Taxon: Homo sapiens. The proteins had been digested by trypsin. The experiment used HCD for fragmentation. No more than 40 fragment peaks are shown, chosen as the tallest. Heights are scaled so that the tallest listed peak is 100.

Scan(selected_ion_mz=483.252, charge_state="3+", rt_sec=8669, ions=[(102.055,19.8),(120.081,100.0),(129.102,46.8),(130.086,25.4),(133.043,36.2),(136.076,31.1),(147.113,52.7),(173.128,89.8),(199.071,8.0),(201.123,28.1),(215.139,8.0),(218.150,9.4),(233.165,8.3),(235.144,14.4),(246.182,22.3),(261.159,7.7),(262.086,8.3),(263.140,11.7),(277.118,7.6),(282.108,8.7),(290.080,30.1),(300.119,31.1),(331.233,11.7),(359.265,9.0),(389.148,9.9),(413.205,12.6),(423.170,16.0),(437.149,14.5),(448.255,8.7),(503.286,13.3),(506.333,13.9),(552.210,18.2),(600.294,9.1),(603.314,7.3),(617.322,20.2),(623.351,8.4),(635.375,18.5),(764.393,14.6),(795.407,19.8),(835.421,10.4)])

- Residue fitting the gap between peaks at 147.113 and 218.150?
  Difference 71.037, in line with alanine (A) (residue mass 71.037).

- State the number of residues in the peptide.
  Number of residues: 14.

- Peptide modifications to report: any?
  No, there is none to report.

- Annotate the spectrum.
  [(147.113, "y1 +K"), (218.150, "y2 +A"), (331.233, "y3 +L"), (503.286, "y5 +GD"), (617.322, "y6 +N"), (764.393, "y7 +F"), (201.123, "b2 +SL"), (129.102, "y1-H2O"), (130.086, "y1-NH3"), (600.294, "y6-NH3"), (173.128, "a2"), (282.108, "int(PSD-H2O)"), (300.119, "int(PSD)"), (413.205, "int(LPSD)"), (120.081, "imm F")]

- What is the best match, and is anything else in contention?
  SLPSDLAFNGDLAK
Conf.: 99%

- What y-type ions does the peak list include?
  y1, y2, y3, y5, y6 and y7.